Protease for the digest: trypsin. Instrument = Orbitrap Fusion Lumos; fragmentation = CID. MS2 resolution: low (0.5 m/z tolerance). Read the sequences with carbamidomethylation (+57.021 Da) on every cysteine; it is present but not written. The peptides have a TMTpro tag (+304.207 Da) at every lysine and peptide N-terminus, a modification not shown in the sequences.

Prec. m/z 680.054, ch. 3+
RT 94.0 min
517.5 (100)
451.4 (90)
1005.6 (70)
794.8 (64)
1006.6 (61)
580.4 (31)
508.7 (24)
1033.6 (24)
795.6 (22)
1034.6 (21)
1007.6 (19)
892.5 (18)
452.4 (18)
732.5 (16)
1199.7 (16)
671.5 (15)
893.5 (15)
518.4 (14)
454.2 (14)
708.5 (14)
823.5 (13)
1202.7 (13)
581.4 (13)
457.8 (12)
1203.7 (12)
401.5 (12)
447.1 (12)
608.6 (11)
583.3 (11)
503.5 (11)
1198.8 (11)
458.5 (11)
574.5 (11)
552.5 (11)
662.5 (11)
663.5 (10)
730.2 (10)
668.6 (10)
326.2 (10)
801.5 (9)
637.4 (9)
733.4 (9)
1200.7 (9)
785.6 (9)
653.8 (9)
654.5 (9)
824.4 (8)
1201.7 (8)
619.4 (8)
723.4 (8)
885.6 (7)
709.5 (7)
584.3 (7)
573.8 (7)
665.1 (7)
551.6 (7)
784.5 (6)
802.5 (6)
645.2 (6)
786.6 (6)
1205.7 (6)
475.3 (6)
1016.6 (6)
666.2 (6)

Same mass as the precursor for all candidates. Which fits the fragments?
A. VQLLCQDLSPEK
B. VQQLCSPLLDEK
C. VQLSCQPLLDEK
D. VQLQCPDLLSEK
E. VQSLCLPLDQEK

Choose E, VQSLCLPLDQEK.

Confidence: secure
Fragment annotation: y1 = 451.4 | y1 iso1 = 452.4 | b6 2+ = 503.5 | y6 2+ = 517.5 | y7 2+ = 573.8 | y2 = 580.4 | y2 iso1 = 581.4 | b8 2+ = 608.6 | b3 = 619.4 | y8 2+ = 653.8 | y3 = 708.5 | y3 iso1 = 709.5 | b10 2+ = 730.2 | b4 = 732.5 | b4 iso1 = 733.4 | b11-H2O 2+ = 785.6 | b11 2+ = 794.8 | y4 = 823.5 | y4 iso1 = 824.4 | b5 = 892.5 | b6 = 1005.6 | y6-NH3 = 1016.6 | y6 = 1033.6